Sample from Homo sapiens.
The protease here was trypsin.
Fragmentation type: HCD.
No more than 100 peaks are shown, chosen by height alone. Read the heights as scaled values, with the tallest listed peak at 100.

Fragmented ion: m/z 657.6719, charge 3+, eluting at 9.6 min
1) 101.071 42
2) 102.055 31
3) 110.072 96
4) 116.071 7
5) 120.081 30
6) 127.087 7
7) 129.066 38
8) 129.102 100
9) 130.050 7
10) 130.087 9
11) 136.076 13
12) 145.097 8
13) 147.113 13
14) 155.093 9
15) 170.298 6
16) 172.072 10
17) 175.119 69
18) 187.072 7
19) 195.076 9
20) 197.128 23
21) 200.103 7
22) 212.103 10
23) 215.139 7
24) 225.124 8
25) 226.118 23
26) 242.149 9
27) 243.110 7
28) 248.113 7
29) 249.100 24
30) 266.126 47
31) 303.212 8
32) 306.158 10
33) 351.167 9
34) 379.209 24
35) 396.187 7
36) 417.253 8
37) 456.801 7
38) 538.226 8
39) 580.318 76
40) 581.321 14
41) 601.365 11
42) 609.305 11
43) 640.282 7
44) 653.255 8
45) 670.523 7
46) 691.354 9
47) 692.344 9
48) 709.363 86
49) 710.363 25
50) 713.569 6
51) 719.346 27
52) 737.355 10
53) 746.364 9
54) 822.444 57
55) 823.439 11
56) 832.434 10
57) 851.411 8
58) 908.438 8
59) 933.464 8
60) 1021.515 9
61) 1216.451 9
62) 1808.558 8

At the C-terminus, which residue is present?
R, arginine.

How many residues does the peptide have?
Residue count: 16.

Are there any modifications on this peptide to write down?
No modification to report.

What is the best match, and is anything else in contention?
LQHQTELGNQLEYNKR (prob. 0.99)

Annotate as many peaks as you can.
101.071 = Imm-Q; 102.055 = Imm-E; 110.072 = Imm-H; 136.076 = Imm-Y; 172.072 = internal GN; 175.119 = y1; 225.124 = b2-NH3; 242.149 = b2; 243.110 = internal NQ; 266.126 = internal QH; 303.212 = y2; 379.209 = b3; 417.253 = y3; 580.318 = y4; 581.321 = y4 isotope; 609.305 = y10-NH3^2+; 691.354 = y5-H2O; 692.344 = y5-NH3; 709.363 = y5; 710.363 = y5 isotope; 719.346 = b6-H2O; 737.355 = b6; 822.444 = y6; 832.434 = b7-H2O; 933.464 = y7-NH3; 1021.515 = b9

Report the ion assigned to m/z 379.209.
The peak at m/z 379.209 is assigned to b3, which represents the first 3 residues (LQH), charge 1+.

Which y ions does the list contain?
y1, y2, y3, y4, y5 and y6.

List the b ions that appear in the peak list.
b2, b3, b6 and b9.